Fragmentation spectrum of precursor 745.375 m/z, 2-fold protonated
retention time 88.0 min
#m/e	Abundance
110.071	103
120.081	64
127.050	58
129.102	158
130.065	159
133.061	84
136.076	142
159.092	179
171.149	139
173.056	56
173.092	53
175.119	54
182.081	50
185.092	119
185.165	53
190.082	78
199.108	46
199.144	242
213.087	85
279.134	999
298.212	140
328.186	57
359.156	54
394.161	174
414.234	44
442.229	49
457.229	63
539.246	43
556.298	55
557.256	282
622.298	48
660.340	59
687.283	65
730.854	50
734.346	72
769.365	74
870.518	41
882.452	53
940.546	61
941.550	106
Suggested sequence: VVVLDEPTSGVDPY
Match confidence: 80%
Neutral mass: 1488.735 Da
What each peak is:
imm(Y): 136.076
a2: 171.149
y1: 182.081
internal DP-28: 185.092
internal PT: 199.108
b2: 199.144
internal DP: 213.087
y2: 279.134
b3: 298.212
internal VLD: 328.186
internal SGVD: 359.156
y3: 394.161
internal PTSGV: 442.229
internal VLDE: 457.229
internal PTSGVD: 557.256

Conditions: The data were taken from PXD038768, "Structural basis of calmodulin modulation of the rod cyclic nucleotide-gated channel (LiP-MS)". The sample analysed here came from Bos taurus. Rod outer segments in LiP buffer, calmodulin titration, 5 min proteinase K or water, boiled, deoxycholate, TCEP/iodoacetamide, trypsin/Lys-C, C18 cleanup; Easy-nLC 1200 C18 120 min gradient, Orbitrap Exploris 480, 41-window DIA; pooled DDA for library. Sample details: material: rod outer segment membranes. Peptides were generated by digestion with trypsin. Instrument = Orbitrap Exploris 480; fragmentation = HCD.